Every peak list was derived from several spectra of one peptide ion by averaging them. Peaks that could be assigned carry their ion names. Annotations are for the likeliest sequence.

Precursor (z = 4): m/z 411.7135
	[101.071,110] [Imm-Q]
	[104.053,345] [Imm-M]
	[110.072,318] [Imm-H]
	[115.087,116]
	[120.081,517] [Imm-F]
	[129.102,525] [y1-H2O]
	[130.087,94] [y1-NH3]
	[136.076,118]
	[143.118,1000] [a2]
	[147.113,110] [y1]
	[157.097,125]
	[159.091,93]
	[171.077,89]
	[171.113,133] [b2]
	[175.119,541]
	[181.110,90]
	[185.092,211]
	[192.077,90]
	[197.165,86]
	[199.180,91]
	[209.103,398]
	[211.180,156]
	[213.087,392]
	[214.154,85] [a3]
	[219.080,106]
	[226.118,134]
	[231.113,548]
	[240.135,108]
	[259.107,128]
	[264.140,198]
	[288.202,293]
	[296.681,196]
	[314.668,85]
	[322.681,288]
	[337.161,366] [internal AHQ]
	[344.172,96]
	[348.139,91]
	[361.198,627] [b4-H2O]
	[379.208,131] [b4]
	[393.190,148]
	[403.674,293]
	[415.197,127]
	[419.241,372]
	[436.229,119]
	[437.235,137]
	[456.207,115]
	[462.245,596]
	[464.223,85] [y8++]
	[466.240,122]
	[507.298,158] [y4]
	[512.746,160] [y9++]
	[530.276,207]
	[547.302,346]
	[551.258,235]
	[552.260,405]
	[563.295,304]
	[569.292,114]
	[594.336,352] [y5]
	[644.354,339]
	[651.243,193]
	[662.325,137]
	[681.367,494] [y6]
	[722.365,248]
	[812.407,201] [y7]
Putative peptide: GIAHQLPDMSSGFRK, probability 0.99
PTMs: none; Bonds covered: 9 of 14; Protein: Cytochrome c-type protein TorC (torC, P33226); Position in protein: 176-190; Residues whose order the peaks leave open: G1-I2, A3-H4, Q5-L6, G12-R14

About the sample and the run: Sample source (organism): Escherichia coli. Peptide fragmentation: HCD.